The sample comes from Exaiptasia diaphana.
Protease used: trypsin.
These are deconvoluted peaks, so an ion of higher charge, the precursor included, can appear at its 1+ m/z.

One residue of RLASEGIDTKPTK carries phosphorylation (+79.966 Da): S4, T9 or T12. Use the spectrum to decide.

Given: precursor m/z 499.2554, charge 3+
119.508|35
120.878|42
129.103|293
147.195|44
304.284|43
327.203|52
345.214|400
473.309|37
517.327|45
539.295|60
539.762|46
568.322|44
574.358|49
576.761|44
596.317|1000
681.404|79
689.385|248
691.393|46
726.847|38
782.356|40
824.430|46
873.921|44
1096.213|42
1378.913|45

Site = S4; peptide = RLAS(+79.97)EGIDTKPTK. y5 at 574.358 and y6 at 689.385 can be matched with the modification on S4, but not with it on T9. The fragment evidence, y3 at 345.214, y5 at 574.358 and y6 at 689.385, agrees with S4 but not with T12.

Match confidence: secure, 99%
Explained peaks: 345.214 (y3) | 473.309 (y4) | 574.358 (y5) | 689.385 (y6) | 129.103 (y1-H2O) | 327.203 (y3-H2O) | 539.295 (b5-H3PO4) | 596.317 (b6-H3PO4) | 824.430 (b8-H3PO4)